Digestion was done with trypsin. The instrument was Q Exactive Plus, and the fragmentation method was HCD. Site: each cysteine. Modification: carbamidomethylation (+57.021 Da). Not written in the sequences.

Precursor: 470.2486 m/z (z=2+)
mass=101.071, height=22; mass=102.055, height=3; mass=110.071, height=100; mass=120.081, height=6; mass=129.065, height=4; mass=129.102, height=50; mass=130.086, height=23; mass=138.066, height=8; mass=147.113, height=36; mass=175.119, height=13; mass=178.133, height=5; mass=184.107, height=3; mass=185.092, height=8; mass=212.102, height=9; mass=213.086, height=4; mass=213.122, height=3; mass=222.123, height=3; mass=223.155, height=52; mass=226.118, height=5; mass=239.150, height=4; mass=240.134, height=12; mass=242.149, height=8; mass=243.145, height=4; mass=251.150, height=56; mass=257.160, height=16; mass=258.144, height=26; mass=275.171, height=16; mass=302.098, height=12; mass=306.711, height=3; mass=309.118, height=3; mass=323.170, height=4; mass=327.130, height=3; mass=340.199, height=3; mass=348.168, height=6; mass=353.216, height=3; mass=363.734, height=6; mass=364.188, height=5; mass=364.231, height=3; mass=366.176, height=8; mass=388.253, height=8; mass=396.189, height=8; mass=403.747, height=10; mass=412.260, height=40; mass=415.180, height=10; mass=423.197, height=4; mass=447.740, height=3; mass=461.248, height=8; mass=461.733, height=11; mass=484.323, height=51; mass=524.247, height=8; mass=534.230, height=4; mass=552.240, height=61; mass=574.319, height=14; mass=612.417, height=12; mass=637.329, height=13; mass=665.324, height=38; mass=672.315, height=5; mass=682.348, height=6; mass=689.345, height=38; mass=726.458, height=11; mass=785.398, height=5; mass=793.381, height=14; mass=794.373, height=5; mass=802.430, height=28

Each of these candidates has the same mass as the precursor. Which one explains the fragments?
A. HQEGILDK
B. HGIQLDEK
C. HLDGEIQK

C, which is HLDGEIQK.

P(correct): 99%
Assigned peaks: 101.07 is Imm-Q | 102.06 is Imm-E | 110.07 is Imm-H | 129.10 is y1-H2O | 130.09 is y1-NH3 | 147.11 is y1 | 212.10 is b4++ | 223.16 is a2 | 242.15 is internal-IQ | 251.15 is b2 | 257.16 is y2-H2O | 258.14 is y2-NH3 | 275.17 is y2 | 302.10 is internal-DGE | 348.17 is b3-H2O | 366.18 is b3 | 388.25 is y3 | 415.18 is internal-LDGE | 423.20 is b4 | 461.73 is precursor-NH3++ | 524.25 is a5 | 534.23 is b5-H2O | 552.24 is b5 | 574.32 is y5 | 637.33 is a6 | 665.32 is b6 | 672.32 is y6-NH3 | 689.35 is y6 | 785.40 is y7-NH3 | 793.38 is b7 | 802.43 is y7
Probably co-isolated: DPNKPIVR, charge 2, m/z 469.77; its peaks: 175.12 is y1 | 213.09 is b2 | 327.13 is b3 | 484.32 is y4 | 612.42 is y5 | 726.46 is y6